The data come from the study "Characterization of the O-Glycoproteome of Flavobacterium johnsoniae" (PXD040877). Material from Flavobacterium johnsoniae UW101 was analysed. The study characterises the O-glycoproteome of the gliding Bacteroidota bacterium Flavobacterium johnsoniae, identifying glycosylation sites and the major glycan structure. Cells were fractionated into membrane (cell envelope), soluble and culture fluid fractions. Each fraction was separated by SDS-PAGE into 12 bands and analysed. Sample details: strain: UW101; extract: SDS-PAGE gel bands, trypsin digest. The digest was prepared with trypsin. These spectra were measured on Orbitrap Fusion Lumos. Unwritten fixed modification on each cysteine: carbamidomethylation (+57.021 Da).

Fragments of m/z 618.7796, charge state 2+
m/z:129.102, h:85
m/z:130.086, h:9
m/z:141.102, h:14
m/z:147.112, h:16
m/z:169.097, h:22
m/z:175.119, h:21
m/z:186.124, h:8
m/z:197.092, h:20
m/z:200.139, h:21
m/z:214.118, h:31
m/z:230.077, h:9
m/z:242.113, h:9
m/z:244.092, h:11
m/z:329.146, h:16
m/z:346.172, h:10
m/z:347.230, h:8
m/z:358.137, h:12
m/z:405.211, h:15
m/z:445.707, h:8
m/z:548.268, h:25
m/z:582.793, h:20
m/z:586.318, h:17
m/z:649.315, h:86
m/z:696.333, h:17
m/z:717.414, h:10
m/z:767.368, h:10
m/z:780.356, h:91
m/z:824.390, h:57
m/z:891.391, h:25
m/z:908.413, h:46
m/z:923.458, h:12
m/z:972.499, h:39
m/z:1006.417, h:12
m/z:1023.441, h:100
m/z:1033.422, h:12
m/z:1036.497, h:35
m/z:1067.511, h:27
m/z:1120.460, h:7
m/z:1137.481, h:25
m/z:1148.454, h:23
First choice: VNDQMTE[Methyl]TER
Reliability: 85%
Alternative assignments: other (confidence 15%)
Mods: methylation on E7; Mass error: -0.5 ppm; Backbone bonds with an ion: 8 of 9; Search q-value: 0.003; Protein match: Dipeptidyl-peptidase (Fjoh_0416, A5FMW8); Residues: 138-147; Precursor neutral mass: 1235.545 Da; Residues the ladder does not order: T8-E9
Explained peaks: [(175.12, "y1"), (405.21, "y3"), (548.27, "y4"), (649.32, "y5"), (780.36, "y6"), (908.41, "y7"), (1023.44, "y8"), (1137.48, "y9"), (214.12, "b2"), (329.15, "b3"), (891.39, "y7-NH3"), (445.71, "y7-H2O++"), (1006.42, "y8-NH3"), (1120.46, "y9-NH3"), (197.09, "b2-NH3"), (186.12, "a2"), (230.08, "internal ND"), (244.09, "internal DQ"), (358.14, "internal NDQ")]